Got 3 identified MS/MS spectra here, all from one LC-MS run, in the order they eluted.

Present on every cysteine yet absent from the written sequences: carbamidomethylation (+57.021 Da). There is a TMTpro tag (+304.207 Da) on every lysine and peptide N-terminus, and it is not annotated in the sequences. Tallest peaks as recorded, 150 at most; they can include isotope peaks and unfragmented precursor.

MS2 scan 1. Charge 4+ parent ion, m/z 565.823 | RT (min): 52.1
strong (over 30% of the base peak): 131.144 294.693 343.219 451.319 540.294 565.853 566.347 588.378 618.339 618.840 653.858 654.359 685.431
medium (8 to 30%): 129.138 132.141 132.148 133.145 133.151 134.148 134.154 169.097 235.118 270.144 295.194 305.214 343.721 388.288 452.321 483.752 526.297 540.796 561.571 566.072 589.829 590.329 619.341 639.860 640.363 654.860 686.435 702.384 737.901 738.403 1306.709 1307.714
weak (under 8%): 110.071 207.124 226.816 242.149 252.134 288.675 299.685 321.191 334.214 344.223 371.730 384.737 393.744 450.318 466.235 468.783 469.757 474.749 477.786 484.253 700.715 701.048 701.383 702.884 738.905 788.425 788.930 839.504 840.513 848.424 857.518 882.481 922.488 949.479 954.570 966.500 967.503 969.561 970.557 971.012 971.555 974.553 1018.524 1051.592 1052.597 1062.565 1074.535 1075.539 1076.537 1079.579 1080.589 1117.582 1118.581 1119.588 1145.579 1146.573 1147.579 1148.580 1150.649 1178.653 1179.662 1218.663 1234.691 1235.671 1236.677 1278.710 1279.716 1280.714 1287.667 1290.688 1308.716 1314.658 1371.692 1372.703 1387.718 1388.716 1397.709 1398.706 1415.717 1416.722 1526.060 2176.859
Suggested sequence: RDGTMTLVGAPATPHK
Match confidence: 99%
Other contenders: nothing close
Elemental formula: C86[13C]14H168N24[15N]4O28S
Assignments:
ion	m/z
y1	451.319
y2	588.378
y2²⁺	294.693
y3	685.431
y3²⁺	343.219
y4²⁺	393.744
y5	857.518
y6	954.570
y6²⁺	477.786
b2²⁺	288.675
b6	966.500
b6²⁺	483.752
b7	1079.579
b7²⁺	540.294
b8	1178.653
b8²⁺	589.829
b9	1235.671
b9²⁺	618.339
b10	1306.709
b10²⁺	653.858
b11²⁺	702.384
b12²⁺	737.901
b13²⁺	788.425
y4-H2O²⁺	384.737
y5-H2O	839.504
y6-H2O²⁺	468.783
b5-NH3	848.424
b6-NH3	949.479
b6-H2O²⁺	474.749
b7-NH3	1062.565
a7	1051.592
a8	1150.649
a10	1278.710
p-NH3⁴⁺	561.571
int AP	169.097
int PH-CO	207.124
int PH	235.118
int PAT-H2O	252.134
int PAT	270.144
immonium H	110.071
cleaved tag	305.214
tag reporter	129.138
tag reporter	131.144
tag reporter	132.141
tag reporter	132.148
tag reporter	133.145
tag reporter	133.151
tag reporter	134.148
tag reporter	134.154
y2²⁺ isotope	295.194
y3²⁺ isotope	343.721
y3²⁺ 2nd isotope	344.223
y1 isotope	452.321
b6²⁺ isotope	484.253
b7²⁺ isotope	540.796
b8²⁺ isotope	590.329
b9²⁺ isotope	618.840
b9²⁺ 2nd isotope	619.341
b10²⁺ isotope	654.359
b10²⁺ 2nd isotope	654.860
y3 isotope	686.435
b11²⁺ isotope	702.884
b12²⁺ isotope	738.403
b12²⁺ 2nd isotope	738.905
b13²⁺ isotope	788.930
y5-H2O isotope	840.513
b6 isotope	967.503
a7 isotope	1052.597
b7 isotope	1080.589
b8 isotope	1179.662
b9 isotope	1236.677
a10 isotope	1279.716
a10 2nd isotope	1280.714
b10 isotope	1307.714
b10 2nd isotope	1308.716

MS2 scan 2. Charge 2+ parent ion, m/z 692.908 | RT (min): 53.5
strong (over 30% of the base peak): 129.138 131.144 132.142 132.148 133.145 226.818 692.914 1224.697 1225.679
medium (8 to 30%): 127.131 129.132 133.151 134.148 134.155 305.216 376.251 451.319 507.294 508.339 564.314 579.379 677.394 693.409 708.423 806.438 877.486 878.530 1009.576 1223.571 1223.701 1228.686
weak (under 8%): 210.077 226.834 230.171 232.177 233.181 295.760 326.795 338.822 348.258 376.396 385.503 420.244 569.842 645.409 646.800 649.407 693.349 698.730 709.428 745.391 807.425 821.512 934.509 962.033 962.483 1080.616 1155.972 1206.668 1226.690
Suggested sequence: AMGIEAGK
Match confidence: 99%
Other contenders: nothing close
Elemental formula: C48[13C]14H107N11[15N]4O17S
Assignments:
ion	m/z
y1	451.319
y2	508.339
y3	579.379
y4	708.423
y5	821.512
y6	878.530
y7	1009.576
b1	376.251
b2	507.294
b3	564.314
b4	677.394
b5	806.438
b6	877.486
b7	934.509
a1	348.258
a4	649.407
p²⁺	692.914
cleaved tag	305.216
tag reporter	127.131
tag reporter	129.132
tag reporter	129.138
tag reporter	131.144
tag reporter	132.142
tag reporter	132.148
tag reporter	133.145
tag reporter	133.151
tag reporter	134.148
tag reporter	134.155
y4 isotope	709.428

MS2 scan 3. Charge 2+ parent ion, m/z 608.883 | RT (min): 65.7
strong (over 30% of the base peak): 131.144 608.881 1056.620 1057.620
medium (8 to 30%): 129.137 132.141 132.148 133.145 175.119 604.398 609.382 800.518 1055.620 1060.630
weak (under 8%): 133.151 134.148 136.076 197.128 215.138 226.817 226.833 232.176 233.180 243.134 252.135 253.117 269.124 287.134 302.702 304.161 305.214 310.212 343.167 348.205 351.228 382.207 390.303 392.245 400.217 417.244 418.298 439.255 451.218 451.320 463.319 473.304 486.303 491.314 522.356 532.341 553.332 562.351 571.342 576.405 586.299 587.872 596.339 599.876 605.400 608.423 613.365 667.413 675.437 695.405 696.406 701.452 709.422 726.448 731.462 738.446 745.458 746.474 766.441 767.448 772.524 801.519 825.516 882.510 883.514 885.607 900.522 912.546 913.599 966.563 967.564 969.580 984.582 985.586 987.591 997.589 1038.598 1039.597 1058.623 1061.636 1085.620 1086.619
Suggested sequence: SVLPVIER
Match confidence: 99%
Other contenders: nothing close
Elemental formula: C49[13C]7H98N12[15N]2O15
Assignments:
ion	m/z
y1	175.119
y2	304.161
y3	417.244
y5	613.365
y6	726.448
y7	825.516
b1	392.245
b2	491.314
b3	604.398
b4	701.452
b5	800.518
b6	913.599
y2-NH3	287.134
y3-NH3	400.217
y5-NH3	596.339
y6-NH3	709.422
b2-H2O	473.304
a2	463.319
a3	576.405
a5	772.524
a6	885.607
p-H2O²⁺	599.876
p²⁺	608.881
int VLP	310.212
int PVIE	439.255
cleaved tag	305.214
tag reporter	129.137
tag reporter	131.144
tag reporter	132.141
tag reporter	132.148
tag reporter	133.145
tag reporter	133.151
tag reporter	134.148
b3 isotope	605.400
p²⁺ isotope	609.382
b5 isotope	801.519

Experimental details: Protein digestion was performed with trypsin. Instrument used: Orbitrap Fusion Lumos.